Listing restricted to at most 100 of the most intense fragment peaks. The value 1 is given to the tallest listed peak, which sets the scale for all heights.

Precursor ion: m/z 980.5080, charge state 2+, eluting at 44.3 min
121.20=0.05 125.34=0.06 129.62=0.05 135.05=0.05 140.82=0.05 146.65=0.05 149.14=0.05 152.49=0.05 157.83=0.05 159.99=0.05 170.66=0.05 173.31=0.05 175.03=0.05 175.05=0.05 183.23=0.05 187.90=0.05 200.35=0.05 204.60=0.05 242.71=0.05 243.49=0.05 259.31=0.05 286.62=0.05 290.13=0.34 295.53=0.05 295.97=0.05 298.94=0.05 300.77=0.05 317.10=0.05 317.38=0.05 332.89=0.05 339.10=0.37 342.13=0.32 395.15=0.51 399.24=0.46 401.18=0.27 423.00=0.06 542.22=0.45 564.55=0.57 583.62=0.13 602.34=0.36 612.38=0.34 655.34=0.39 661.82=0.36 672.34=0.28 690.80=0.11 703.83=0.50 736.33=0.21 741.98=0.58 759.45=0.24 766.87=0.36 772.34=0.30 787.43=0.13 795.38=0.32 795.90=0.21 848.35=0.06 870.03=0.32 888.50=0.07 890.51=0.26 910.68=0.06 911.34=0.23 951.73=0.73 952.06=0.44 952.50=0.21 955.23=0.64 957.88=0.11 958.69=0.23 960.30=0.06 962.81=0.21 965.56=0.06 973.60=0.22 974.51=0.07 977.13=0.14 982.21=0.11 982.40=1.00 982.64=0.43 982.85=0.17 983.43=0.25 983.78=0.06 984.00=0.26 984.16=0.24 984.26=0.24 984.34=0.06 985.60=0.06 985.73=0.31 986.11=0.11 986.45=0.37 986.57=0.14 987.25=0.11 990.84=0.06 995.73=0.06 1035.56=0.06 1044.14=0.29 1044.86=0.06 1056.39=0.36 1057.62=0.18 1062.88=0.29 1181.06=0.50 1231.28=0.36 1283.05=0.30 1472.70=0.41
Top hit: REDAISLATDEFGALPVR, probability 0.90
PTMs: none; Elemental formula: C85H138N24O29; Theoretical neutral mass: 1959.0062 Da; Precursor mass error: -2.4 ppm; Share of listed intensity explained: 5%; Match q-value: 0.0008; From protein: Major tail protein (19, Q9B0A2); Position in protein: 153-170
Peak labels:
* 612.38 = y6
* 759.45 = y7
* 401.18 = b3
* 672.34 = b6

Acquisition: Species of origin: Mycobacterium phage Bxb1. Conditions of this sample: material: purified phage particles; extract: SDS lysate, S-trap tryptic digest. The proteins were cleaved with trypsin. Mass spectrometer used: timsTOF Pro 2.